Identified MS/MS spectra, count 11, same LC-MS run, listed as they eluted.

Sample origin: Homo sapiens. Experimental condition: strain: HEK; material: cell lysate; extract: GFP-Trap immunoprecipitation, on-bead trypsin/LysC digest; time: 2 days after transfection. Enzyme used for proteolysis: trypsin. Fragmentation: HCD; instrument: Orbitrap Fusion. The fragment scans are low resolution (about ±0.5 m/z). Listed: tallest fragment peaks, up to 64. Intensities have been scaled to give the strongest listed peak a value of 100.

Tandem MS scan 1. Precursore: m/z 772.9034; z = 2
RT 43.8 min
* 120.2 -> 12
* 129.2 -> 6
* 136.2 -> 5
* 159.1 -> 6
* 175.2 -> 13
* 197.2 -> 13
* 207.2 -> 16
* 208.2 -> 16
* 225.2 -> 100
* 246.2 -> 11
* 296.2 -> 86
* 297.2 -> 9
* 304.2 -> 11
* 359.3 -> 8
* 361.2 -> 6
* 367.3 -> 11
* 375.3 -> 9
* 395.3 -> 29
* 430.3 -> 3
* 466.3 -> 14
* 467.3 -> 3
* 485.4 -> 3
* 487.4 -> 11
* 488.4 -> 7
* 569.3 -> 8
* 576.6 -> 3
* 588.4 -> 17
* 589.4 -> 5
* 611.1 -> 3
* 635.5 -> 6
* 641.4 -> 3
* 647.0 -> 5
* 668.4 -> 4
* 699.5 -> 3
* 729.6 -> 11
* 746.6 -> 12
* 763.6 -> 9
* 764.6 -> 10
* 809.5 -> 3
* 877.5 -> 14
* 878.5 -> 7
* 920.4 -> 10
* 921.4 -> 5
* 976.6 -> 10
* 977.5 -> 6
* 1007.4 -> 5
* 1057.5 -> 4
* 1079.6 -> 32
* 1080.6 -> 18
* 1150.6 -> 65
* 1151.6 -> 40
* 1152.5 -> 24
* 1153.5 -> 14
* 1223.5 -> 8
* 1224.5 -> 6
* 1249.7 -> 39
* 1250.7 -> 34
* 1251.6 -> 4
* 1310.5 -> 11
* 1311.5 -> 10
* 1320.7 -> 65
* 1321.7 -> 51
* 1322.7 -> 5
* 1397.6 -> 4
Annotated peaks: 175.2 -> y1, 375.3 -> y3, 488.4 -> y4, 635.5 -> y5, 877.5 -> y7, 976.6 -> y8, 1079.6 -> y9, 1150.6 -> y10, 1249.7 -> y11, 1320.7 -> y12, 729.6 -> y13(2+), 225.2 -> b2, 296.2 -> b3, 395.3 -> b4, 466.3 -> b5, 569.3 -> b6, 668.4 -> b7, 1057.5 -> b10, 430.3 -> y7-H2O(2+), 207.2 -> b2-H2O, 197.2 -> a2, 367.3 -> a4, 120.2 -> imm F, 467.3 -> b5 isotope, 878.5 -> y7 isotope, 977.5 -> y8 isotope, 1080.6 -> y9 isotope, 1151.6 -> y10 isotope, 1250.7 -> y11 isotope, 1321.7 -> y12 isotope
Peptide matches:
1. SHAVACVNQFIISR, 90%

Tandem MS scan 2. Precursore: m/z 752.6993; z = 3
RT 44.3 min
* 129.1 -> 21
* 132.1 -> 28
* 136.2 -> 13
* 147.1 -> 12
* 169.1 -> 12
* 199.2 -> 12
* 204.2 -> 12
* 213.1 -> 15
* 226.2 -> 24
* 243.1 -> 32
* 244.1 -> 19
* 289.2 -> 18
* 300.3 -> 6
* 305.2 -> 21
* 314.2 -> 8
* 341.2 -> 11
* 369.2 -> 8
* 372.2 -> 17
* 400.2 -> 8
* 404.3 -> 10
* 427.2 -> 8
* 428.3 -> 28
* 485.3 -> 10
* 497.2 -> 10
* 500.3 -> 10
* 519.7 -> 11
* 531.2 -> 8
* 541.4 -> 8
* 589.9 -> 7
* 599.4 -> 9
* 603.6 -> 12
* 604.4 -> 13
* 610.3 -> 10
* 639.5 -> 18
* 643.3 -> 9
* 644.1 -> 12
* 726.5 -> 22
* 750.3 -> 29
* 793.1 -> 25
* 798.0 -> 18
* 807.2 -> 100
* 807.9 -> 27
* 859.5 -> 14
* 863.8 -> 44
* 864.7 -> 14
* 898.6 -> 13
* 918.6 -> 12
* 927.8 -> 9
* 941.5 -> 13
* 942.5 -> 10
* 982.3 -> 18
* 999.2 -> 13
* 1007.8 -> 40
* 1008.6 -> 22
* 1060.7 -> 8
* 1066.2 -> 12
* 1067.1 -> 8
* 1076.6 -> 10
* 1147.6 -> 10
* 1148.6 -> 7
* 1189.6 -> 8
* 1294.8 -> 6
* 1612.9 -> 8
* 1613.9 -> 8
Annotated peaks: 147.1 -> y1, 204.2 -> y2, 305.2 -> y3, 404.3 -> y4, 1060.7 -> y10, 1147.6 -> y11, 1612.9 -> y16, 807.2 -> y16(2+), 863.8 -> y17(2+), 927.8 -> y18(2+), 1007.8 -> y20(2+), 243.1 -> b2, 300.3 -> b3, 531.2 -> b5, 644.1 -> b6, 129.1 -> y1-H2O, 226.2 -> b2-NH3, 589.9 -> b12-H2O(2+), 1148.6 -> y11 isotope, 1613.9 -> y16 isotope
Peptide matches:
1. NQGCQLPGSSHSFQGPNLVTGK, 90%

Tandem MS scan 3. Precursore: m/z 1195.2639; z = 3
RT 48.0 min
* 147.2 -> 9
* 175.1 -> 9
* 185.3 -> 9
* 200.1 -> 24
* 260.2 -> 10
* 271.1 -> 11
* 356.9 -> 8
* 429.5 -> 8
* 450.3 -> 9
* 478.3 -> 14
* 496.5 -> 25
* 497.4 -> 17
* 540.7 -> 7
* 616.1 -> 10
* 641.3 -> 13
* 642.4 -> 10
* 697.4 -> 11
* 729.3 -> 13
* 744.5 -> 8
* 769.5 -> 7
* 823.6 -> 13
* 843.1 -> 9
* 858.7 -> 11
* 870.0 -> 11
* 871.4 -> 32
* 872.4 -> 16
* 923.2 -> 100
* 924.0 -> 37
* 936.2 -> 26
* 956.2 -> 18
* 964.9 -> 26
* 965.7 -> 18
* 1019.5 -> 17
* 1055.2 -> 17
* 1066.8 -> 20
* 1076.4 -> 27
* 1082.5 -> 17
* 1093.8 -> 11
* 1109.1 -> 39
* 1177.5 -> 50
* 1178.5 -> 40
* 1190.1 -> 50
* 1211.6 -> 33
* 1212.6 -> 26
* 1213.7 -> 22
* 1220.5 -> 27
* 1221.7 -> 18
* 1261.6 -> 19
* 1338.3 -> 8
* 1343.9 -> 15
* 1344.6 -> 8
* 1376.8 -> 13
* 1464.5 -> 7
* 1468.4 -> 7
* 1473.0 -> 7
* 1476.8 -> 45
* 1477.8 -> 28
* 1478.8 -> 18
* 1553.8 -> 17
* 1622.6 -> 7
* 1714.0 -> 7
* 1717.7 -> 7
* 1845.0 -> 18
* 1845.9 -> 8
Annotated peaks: 147.2 -> y1, 260.2 -> y2, 496.5 -> y4, 1019.5 -> y9, 936.2 -> y17(2+), 964.9 -> y18(2+), 1343.9 -> y25(2+), 1553.8 -> y28(2+), 1622.6 -> y29(2+), 641.3 -> b5, 769.5 -> b6, 1714.0 -> b15, 1109.1 -> b30(3+), 1082.5 -> b9-H2O, 1211.6 -> b10-NH3, 185.3 -> a2, 478.3 -> b4 or y4-H2O, 1212.6 -> b10-NH3 isotope
Peptide matches:
1. VLQHYQESDKGEELGPGNVQKEVSSSFDHVIK, 90%
Formula: C156H243N43O54; Monoisotopic mass: 3582.7591 Da; Share of listed intensity explained: 26%

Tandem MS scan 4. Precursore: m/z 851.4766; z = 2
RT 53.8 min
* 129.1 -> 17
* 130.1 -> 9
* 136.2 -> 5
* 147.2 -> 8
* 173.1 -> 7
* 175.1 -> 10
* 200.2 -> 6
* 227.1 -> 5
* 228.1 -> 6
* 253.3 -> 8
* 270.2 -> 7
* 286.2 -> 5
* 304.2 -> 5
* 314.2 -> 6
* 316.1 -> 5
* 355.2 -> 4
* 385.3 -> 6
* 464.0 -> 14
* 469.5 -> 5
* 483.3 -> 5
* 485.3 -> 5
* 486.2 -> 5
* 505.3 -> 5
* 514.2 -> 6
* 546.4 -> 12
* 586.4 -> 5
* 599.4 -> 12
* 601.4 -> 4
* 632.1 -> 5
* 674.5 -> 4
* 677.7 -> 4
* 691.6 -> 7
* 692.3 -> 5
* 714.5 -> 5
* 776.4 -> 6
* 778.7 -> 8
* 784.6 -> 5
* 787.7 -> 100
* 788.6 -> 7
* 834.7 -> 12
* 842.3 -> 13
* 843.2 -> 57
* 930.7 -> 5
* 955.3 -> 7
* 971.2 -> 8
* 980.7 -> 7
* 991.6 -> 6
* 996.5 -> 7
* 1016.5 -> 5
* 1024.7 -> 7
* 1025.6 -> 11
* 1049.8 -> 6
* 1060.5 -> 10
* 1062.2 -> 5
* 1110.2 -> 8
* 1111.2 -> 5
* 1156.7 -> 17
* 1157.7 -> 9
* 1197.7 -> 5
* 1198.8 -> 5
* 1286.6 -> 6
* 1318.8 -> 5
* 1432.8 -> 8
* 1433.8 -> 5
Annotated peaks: 147.2 -> y1, 505.3 -> y5, 1156.7 -> y11, 1432.8 -> y13, 270.2 -> b2, 546.4 -> b4, 1197.7 -> b10, 599.4 -> b10(2+), 129.1 -> y1-H2O, 200.2 -> y2-H2O, 304.2 -> y3-NH3, 253.3 -> b2-NH3, 714.5 -> a6, 842.3 -> precursor-H2O(2+), 1157.7 -> y11 isotope, 1433.8 -> y13 isotope
Peptide matches:
1. LRFEPVRGLEAICAK, 90%

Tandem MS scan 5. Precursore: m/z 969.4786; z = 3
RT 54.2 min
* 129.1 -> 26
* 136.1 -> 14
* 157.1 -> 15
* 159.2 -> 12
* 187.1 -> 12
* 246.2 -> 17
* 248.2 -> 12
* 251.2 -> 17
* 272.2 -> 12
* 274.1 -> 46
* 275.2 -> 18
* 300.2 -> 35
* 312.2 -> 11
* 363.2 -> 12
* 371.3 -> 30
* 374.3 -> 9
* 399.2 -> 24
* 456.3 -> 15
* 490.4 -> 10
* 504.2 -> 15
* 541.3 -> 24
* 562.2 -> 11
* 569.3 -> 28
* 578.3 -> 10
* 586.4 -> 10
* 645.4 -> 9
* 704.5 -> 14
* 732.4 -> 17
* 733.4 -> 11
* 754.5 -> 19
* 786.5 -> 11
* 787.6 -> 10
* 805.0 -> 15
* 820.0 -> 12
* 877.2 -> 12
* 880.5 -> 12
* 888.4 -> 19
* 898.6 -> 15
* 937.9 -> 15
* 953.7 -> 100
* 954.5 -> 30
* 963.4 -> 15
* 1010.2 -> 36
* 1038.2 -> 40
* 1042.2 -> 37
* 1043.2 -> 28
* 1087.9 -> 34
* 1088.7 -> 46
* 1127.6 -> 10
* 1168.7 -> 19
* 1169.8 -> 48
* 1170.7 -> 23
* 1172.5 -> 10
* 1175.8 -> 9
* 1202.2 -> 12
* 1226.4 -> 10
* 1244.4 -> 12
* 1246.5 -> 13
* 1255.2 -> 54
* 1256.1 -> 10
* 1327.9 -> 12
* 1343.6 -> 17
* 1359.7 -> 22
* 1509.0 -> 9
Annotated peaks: 645.4 -> y11(2+), 953.7 -> y17(2+), 1010.2 -> y18(2+), 1087.9 -> y20(2+), 1169.8 -> y21(2+), 1226.4 -> y22(2+), 300.2 -> b3, 399.2 -> b4, 569.3 -> b6, 732.4 -> b7, 888.4 -> b9, 129.1 -> y1-H2O, 586.4 -> y5-NH3, 157.1 -> a2, 272.2 -> a3, 541.3 -> a6, 456.3 -> y4-H2O or b5, 136.1 -> imm Y
Peptide matches:
1. SPDVGLYGVIPECGETYHSDLAEAKKK, 90%

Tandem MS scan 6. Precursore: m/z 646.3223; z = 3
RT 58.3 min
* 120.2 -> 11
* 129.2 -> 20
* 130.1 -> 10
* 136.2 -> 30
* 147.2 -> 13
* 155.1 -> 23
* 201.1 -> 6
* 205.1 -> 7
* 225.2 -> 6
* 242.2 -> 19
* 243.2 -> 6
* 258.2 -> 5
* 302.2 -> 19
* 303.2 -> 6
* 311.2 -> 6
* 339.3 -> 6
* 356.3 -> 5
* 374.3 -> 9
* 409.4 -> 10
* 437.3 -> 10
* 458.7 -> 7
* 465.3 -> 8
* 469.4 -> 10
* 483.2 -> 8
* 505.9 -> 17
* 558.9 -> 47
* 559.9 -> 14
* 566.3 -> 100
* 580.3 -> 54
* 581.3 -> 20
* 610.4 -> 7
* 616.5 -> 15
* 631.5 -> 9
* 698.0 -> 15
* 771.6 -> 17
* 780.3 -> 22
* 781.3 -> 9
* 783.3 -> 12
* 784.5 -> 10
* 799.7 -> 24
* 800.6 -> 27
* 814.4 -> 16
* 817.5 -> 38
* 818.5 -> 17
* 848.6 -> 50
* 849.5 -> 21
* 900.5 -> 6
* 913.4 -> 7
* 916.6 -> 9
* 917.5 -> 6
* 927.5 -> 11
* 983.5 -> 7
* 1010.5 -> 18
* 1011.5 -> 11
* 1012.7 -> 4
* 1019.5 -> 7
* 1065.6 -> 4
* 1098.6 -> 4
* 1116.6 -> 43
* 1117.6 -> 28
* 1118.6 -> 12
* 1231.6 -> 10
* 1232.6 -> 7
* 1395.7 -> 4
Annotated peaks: 147.2 -> y1, 374.3 -> y3, 631.5 -> y5, 817.5 -> y7, 409.4 -> y7(2+), 916.6 -> y8, 458.7 -> y8(2+), 1019.5 -> y9, 1116.6 -> y10, 558.9 -> y10(2+), 1231.6 -> y11, 616.5 -> y11(2+), 698.0 -> y12(2+), 771.6 -> y13(2+), 848.6 -> y15(2+), 566.3 -> y15(3+), 242.2 -> b3, 339.3 -> b4, 356.3 -> y3-H2O, 1098.6 -> y10-H2O, 900.5 -> b9-H2O, 580.3 -> b12-H2O(2+), 311.2 -> a4, 129.2 -> b2 or y1-H2O, 120.2 -> imm F, 136.2 -> imm Y, 818.5 -> y7 isotope, 917.5 -> y8 isotope, 1117.6 -> y10 isotope, 1232.6 -> y11 isotope
Peptide matches:
1. AGLPGFYDPCVGEEKNLK, 90%

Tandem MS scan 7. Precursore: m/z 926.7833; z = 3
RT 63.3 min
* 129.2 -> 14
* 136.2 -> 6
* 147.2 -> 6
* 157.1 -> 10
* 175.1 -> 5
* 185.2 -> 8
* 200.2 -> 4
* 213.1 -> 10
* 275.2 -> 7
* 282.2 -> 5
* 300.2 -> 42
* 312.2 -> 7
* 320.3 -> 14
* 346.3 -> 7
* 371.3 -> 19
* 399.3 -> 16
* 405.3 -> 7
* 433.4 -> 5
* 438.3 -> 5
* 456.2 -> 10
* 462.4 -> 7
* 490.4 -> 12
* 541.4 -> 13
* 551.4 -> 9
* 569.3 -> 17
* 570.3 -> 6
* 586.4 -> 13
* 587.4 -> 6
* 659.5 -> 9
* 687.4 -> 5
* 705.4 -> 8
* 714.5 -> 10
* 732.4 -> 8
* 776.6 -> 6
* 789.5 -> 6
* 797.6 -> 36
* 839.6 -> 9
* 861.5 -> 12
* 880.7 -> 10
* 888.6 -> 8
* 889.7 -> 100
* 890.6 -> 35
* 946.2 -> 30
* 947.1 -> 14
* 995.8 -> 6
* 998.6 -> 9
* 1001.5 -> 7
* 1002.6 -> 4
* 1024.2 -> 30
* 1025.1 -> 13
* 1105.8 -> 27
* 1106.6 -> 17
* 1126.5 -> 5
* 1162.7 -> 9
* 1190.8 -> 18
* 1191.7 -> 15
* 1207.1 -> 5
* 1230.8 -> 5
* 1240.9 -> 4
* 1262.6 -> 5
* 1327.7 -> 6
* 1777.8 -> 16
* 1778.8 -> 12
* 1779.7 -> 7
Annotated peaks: 147.2 -> y1, 275.2 -> y2, 346.3 -> y3, 659.5 -> y6, 861.5 -> y8, 998.6 -> y9, 1262.6 -> y11, 776.6 -> y14(2+), 1777.8 -> y16, 889.7 -> y16(2+), 946.2 -> y17(2+), 995.8 -> y18(2+), 1024.2 -> y19(2+), 1105.8 -> y20(2+), 1190.8 -> y22(2+), 185.2 -> b2, 300.2 -> b3, 399.3 -> b4, 200.2 -> b4(2+), 456.2 -> b5, 569.3 -> b6, 732.4 -> b7, 789.5 -> b8, 888.6 -> b9, 1001.5 -> b10, 129.2 -> y1-H2O, 880.7 -> y16-H2O(2+), 282.2 -> b3-H2O, 438.3 -> b5-H2O, 551.4 -> b6-H2O, 714.5 -> b7-H2O, 157.1 -> a2, 371.3 -> a4, 541.4 -> a6, 136.2 -> imm Y, 570.3 -> b6 isotope, 1002.6 -> b10 isotope, 1778.8 -> y16 isotope
Peptide matches:
1. SPDVGLYGVIPECGETYHSDLAEAKK, 90%

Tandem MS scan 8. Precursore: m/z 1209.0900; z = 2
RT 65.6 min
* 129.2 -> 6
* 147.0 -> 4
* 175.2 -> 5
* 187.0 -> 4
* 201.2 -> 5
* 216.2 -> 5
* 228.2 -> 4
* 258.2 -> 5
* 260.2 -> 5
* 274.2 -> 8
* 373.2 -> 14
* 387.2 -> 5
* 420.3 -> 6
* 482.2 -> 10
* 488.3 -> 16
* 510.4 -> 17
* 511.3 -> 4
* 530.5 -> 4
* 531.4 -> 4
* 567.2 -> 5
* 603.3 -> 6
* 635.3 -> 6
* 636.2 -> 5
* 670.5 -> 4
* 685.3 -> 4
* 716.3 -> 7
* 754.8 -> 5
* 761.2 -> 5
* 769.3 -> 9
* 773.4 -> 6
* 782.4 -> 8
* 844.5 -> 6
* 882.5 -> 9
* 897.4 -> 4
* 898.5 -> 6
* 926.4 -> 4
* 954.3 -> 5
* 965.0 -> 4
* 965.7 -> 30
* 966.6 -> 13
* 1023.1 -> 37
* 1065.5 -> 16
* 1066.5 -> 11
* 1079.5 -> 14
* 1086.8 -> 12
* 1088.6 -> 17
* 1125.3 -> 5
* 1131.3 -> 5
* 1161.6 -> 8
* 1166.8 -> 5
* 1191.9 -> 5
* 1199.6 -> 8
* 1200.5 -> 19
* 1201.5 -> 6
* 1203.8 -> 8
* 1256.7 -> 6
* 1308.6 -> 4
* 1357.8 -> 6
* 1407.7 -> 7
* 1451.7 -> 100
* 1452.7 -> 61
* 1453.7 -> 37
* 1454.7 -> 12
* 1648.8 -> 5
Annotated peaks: 260.2 -> y2, 488.3 -> y4, 603.3 -> y5, 716.3 -> y6, 844.5 -> y7, 1161.6 -> y10, 1407.7 -> y12, 1648.8 -> y14, 175.2 -> b2, 274.2 -> b3, 510.4 -> b5, 567.2 -> b6, 769.3 -> b8, 882.5 -> b9, 1256.7 -> b12, 1357.8 -> b13, 965.7 -> b18(2+), 1079.5 -> b20(2+), 129.2 -> y1-H2O, 482.2 -> a5, 373.2 -> y3 or b4, 1023.1 -> y18(2+) or b19(2+), 511.3 -> b5 isotope
Peptide matches:
1. ACVVHGSDLKDMTSEQLDDILK, 90%

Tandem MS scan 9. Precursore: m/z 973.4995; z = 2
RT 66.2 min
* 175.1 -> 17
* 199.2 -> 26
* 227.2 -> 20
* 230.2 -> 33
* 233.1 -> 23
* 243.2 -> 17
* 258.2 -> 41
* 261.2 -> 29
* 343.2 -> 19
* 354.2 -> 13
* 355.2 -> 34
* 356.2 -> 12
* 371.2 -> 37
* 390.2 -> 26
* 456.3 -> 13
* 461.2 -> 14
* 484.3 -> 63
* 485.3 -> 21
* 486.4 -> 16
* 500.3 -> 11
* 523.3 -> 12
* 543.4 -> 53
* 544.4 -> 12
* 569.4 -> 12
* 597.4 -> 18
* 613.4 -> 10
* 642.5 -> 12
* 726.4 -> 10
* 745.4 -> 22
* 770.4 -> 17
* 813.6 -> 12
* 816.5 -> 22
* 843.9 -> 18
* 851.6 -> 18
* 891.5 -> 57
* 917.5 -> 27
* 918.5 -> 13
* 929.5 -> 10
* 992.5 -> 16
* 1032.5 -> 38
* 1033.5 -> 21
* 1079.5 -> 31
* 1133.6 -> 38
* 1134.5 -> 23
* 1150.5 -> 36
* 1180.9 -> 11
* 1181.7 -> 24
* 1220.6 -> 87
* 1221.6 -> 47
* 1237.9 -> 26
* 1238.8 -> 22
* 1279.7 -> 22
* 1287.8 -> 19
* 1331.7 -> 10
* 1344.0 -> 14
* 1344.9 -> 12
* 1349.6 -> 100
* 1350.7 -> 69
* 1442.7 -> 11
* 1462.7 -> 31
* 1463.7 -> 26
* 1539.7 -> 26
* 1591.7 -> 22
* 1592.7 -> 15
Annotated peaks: 175.1 -> y1, 543.4 -> y5, 642.5 -> y6, 745.4 -> y7, 816.5 -> y8, 917.5 -> y9, 1032.5 -> y10, 1133.6 -> y11, 1220.6 -> y12, 1349.6 -> y13, 1462.7 -> y14, 1591.7 -> y15, 227.2 -> b2, 355.2 -> b3, 484.3 -> b4, 597.4 -> b5, 726.4 -> b6, 813.6 -> b7, 371.2 -> y3-H2O, 1331.7 -> y13-H2O, 1442.7 -> b14-H2O, 1539.7 -> b15-H2O, 199.2 -> a2, 456.3 -> a4, 569.4 -> a5, 356.2 -> b3 isotope, 485.3 -> b4 isotope, 544.4 -> y5 isotope, 918.5 -> y9 isotope, 1033.5 -> y10 isotope, 1134.5 -> y11 isotope, 1221.6 -> y12 isotope, 1350.7 -> y13 isotope, 1463.7 -> y14 isotope, 1592.7 -> y15 isotope
Peptide matches:
1. ILQEIESTDTACVGPTLR, 90%

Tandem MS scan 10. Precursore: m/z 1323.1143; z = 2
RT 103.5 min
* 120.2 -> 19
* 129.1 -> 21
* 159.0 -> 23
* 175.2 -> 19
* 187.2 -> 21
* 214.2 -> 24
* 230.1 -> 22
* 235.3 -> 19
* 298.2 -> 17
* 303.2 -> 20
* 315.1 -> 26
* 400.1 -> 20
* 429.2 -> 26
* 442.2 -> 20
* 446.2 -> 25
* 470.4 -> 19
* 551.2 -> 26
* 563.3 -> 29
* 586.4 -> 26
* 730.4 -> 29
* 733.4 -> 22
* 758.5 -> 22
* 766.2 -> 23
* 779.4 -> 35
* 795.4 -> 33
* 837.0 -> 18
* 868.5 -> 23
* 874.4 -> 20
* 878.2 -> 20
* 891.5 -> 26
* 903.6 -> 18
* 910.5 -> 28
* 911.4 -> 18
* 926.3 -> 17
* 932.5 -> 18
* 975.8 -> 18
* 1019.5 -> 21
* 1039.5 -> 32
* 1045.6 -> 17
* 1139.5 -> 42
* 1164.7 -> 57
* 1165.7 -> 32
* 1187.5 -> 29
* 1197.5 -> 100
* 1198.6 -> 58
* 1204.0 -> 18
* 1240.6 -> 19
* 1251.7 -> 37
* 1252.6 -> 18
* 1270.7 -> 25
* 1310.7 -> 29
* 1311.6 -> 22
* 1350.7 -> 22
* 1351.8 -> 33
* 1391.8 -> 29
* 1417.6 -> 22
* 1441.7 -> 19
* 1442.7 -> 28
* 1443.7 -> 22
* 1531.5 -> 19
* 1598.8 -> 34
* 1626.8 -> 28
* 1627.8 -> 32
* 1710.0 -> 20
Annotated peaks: 175.2 -> y1, 303.2 -> y2, 563.3 -> y4, 795.4 -> y6, 910.5 -> y7, 1039.5 -> y8, 1197.5 -> y10, 1310.7 -> y11, 1441.7 -> y12, 1626.8 -> y14, 878.2 -> y15(2+), 214.2 -> b2, 891.5 -> b7, 1019.5 -> b8, 874.4 -> b7-NH3, 1187.5 -> b10-NH3, 120.2 -> imm F, 159.0 -> imm W, 911.4 -> y7 isotope, 1198.6 -> y10 isotope, 1311.6 -> y11 isotope, 1627.8 -> y14 isotope
Peptide matches:
1. VNWQSYLQGQMISAEDCEFIQR, 90%

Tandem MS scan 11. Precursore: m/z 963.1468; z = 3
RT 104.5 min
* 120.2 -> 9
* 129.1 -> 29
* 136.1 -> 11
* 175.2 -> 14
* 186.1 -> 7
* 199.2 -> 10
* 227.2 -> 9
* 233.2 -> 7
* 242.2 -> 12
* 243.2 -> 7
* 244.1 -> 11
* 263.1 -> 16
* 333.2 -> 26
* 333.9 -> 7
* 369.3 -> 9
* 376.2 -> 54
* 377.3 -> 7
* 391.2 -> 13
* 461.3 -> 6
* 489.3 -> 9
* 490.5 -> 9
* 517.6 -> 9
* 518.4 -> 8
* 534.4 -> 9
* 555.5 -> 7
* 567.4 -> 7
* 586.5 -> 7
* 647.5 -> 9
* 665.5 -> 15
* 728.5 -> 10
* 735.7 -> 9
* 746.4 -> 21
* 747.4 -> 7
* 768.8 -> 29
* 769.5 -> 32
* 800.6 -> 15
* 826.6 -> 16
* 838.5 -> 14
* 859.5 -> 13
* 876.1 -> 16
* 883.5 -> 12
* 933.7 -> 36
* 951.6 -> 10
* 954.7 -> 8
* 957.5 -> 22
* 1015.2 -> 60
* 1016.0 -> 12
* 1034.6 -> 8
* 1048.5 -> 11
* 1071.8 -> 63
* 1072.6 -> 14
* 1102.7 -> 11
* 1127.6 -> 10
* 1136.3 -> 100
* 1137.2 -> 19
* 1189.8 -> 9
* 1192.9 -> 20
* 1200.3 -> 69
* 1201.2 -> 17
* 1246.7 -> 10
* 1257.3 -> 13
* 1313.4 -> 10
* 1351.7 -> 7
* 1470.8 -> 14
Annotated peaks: 175.2 -> y1, 665.5 -> y5, 333.2 -> y5(2+), 555.5 -> y9(2+), 768.8 -> y14(2+), 826.6 -> y15(2+), 933.7 -> y17(2+), 1015.2 -> y18(2+), 1071.8 -> y19(2+), 1136.3 -> y20(2+), 1200.3 -> y21(2+), 800.6 -> y21(3+), 838.5 -> y22(3+), 1313.4 -> y23(2+), 876.1 -> y23(3+), 263.1 -> b2, 376.2 -> b3, 489.3 -> b4, 746.4 -> b6, 859.5 -> b7, 1351.7 -> b11, 954.7 -> b17(2+), 647.5 -> y5-H2O, 728.5 -> b6-H2O, 461.3 -> a4, 957.5 -> precursor-H2O(3+), 120.2 -> imm F, 136.1 -> imm Y, 377.3 -> b3 isotope, 747.4 -> b6 isotope
Peptide matches:
1. FDLLKELYTLDGTVGIECPDYRGNR, 90%